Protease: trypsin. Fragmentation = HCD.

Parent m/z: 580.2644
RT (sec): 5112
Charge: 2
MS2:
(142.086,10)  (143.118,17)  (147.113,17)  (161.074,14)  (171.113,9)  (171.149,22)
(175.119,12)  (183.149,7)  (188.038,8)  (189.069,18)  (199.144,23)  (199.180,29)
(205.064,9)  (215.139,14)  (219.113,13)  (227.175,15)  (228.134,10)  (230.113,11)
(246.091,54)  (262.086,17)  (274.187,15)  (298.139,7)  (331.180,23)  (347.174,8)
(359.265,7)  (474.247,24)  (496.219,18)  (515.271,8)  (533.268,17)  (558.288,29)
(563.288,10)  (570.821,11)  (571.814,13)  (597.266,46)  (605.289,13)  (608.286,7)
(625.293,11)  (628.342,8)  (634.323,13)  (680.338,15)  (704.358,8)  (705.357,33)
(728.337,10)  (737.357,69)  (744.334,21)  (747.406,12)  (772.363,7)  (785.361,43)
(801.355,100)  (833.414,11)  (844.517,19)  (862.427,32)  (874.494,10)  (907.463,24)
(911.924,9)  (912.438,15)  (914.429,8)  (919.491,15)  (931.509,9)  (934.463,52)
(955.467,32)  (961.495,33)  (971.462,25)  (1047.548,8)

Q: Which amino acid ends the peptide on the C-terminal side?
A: Arginine (R).

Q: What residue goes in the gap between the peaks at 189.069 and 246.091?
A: The gap equals 57.022 and corresponds to glycine (G), which has a residue mass of 57.021.

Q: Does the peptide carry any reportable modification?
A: Yes. Present: oxidation on M10.

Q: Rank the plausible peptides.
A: GMGLGFTSSM(ox)R (99%)

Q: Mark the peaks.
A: 161.074 -> a2, 175.119 -> y1, 189.069 -> b2, 228.134 -> internal GLG, 246.091 -> b3, 496.219 -> y4, 533.268 -> y5-CH4SO, 597.266 -> y5, 680.338 -> y6-CH4SO, 737.357 -> y7-CH4SO, 744.334 -> y6, 801.355 -> y7, 907.463 -> y9-CH4SO, 971.462 -> y9